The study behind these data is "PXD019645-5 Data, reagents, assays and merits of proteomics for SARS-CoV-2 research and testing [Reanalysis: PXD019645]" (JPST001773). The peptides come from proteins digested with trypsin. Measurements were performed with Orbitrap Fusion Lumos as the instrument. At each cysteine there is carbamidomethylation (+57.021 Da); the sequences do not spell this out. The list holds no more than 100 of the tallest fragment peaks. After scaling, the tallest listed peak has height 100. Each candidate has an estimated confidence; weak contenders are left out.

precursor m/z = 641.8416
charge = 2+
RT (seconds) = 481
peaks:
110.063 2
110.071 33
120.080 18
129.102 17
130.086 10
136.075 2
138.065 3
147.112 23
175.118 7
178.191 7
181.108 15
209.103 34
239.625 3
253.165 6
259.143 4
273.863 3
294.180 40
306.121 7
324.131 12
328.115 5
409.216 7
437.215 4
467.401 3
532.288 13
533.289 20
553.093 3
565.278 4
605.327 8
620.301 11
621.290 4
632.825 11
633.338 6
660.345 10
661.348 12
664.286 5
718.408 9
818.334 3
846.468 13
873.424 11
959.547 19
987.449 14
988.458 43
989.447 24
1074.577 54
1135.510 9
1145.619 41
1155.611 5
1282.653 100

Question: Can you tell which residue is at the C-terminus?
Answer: Residue: arginine (R).

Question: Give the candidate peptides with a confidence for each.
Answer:
1. HADLQISELTR, 0.99

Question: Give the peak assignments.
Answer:
imm. H 110.071
y1 175.118
a2 181.108
b2 209.103
y2-NH3 259.143
b3-H2O 306.121
b3 324.131
b4 437.215
b5 565.278
y5 605.327
b6-H2O 660.345
y6 718.408
y7 846.468
y8 959.547
y9 1074.577
y10 1145.619

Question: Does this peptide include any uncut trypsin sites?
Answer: Zero missed sites.

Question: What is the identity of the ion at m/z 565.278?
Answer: The ion b5 accounts for m/z 565.278: the first 5 residues (HADLQ), charge 1+.

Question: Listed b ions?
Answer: b2, b3, b4 and b5.

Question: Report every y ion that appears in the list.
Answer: y1, y5, y6, y7, y8, y9 and y10.